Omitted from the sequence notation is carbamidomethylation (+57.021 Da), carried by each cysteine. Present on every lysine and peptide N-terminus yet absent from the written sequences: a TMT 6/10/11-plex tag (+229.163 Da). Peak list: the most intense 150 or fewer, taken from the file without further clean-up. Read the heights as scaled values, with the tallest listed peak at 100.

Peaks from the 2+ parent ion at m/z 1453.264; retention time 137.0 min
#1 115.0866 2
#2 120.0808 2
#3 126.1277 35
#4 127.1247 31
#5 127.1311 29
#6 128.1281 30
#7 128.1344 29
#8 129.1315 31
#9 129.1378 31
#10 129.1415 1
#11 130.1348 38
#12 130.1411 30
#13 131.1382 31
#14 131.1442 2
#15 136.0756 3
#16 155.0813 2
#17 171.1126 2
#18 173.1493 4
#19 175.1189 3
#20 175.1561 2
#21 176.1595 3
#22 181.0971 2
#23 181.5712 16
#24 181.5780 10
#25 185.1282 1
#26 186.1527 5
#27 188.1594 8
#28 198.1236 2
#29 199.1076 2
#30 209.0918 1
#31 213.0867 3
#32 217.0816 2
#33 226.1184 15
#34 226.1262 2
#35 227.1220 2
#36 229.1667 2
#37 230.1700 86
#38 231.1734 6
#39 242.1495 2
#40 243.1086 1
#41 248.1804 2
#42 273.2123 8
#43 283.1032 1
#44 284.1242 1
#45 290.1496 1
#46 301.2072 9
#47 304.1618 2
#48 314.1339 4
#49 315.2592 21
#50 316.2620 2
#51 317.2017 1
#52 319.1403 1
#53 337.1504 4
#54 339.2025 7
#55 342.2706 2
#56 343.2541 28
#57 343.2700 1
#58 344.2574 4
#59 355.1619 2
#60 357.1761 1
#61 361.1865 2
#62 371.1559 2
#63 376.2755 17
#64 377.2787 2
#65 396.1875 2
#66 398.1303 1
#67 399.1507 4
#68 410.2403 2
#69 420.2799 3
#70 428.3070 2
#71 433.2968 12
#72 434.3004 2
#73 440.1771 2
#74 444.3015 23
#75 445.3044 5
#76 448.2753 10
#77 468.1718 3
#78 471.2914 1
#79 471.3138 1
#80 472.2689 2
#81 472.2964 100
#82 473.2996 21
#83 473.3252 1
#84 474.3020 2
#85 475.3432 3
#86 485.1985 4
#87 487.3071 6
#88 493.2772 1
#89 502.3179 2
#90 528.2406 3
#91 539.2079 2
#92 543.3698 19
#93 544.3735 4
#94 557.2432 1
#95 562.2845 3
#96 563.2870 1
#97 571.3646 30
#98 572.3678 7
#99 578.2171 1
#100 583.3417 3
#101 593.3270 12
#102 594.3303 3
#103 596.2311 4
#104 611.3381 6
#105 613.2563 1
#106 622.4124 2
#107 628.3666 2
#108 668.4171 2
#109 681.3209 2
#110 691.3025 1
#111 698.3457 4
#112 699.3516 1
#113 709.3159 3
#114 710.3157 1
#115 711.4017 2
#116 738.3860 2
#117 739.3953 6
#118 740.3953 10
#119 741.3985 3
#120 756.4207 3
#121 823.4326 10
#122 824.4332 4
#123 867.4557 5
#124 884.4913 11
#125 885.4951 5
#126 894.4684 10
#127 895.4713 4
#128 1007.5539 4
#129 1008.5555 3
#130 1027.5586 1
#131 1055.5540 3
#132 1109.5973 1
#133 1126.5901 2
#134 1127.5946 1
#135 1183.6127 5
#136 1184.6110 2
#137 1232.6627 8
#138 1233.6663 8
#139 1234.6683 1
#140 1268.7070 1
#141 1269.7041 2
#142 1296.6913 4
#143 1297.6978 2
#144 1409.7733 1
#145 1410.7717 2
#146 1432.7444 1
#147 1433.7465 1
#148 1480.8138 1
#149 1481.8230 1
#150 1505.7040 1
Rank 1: LEVPTDGNAGLLAEPQIAM[Oxidation]FCGK - 98%
Molecular formula: C122[13C]8H211N29[15N]2O39S2
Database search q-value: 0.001
From protein: Amyloid-beta precursor protein (App, P12023)
Position in protein: 18-40
Taxon: Mus musculus
Neutral mass: 2904.513 Da
Termini: one end was not made by the enzyme
Labelled peaks:
b2: 472.2964
tag ion: 230.1700
tag reporter: 130.1348
tag reporter: 126.1277
tag reporter: 131.1382
tag reporter: 127.1247
tag reporter: 129.1315
tag reporter: 129.1378
b3: 571.3646
tag reporter: 128.1281
tag reporter: 130.1411
tag reporter: 128.1344
tag reporter: 127.1311
b1: 343.2541
a2: 444.3015
b2 iso1: 473.2996
a1: 315.2592
a3: 543.3698
y1: 376.2755
internal PQ: 226.1184
y3: 593.3270
y2: 433.2968
b6: 884.4913
y4: 740.3953
y5-CH4SO: 823.4326
y6-CH4SO: 894.4684
y9-CH4SO iso1: 1233.6663
y9-CH4SO: 1232.6627
b3 iso1: 572.3678
internal PQI: 339.2025
tag ion iso1: 231.1734
a2 iso1: 445.3044
b6 iso1: 885.4951
b10: 1183.6127
y6-CH4SO iso1: 895.4713
b1 iso1: 344.2574
a3 iso1: 544.3735
internal PTD: 314.1339
y7-CH4SO: 1007.5539
b11: 1296.6913
internal PTDGN: 485.1985
y5-CH4SO iso1: 824.4332
internal EPQ-H2O: 337.1504
y3 iso1: 594.3303
b8: 1055.5540
y4 iso1: 741.3985
y7-CH4SO iso1: 1008.5555
imm(F): 120.0808
b9: 1126.5901
b11 iso1: 1297.6978
b10 iso1: 1184.6110
internal PT: 199.1076
a1 iso1: 316.2620
internal PQ-CO: 198.1236
internal GL: 171.1126
internal PT-H2O: 181.0971
b2 iso2: 474.3020
tag reporter: 131.1442
internal PQIA: 410.2403
b4: 668.4171
internal TD: 217.0816
internal QI: 242.1495
y1 iso1: 377.2787
b12 iso1: 1410.7717
a11 iso1: 1269.7041
internal EPQ: 355.1619
y2 iso1: 434.3004
internal PQ iso1: 227.1220
internal PTDG: 371.1559
y11-CH4SO: 1432.7444
tag reporter: 129.1415
y11-CH4SO iso1: 1433.7465
internal GNA: 243.1086
a11: 1268.7070
b12: 1409.7733
b9 iso1: 1127.5946
a8: 1027.5586
internal LA: 185.1282
b13 iso1: 1481.8230
y9-CH4SO iso2: 1234.6683
b13: 1480.8138

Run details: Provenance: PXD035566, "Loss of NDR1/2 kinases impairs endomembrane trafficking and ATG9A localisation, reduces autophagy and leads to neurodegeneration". Derived from Mus musculus. The sample: strain: C57BL/6J background; material: hippocampus; time: postnatal day 20; extract: total proteome (phospho-enrichment flow-through), high-pH reversed-phase fraction; tmt mix: 5 control and 5 Ndr1/2 double knockout hippocampi; fraction: high-pH fraction 4. Peptides were generated by digestion with trypsin. Note that the data were acquired on Orbitrap Eclipse with HCD fragmentation.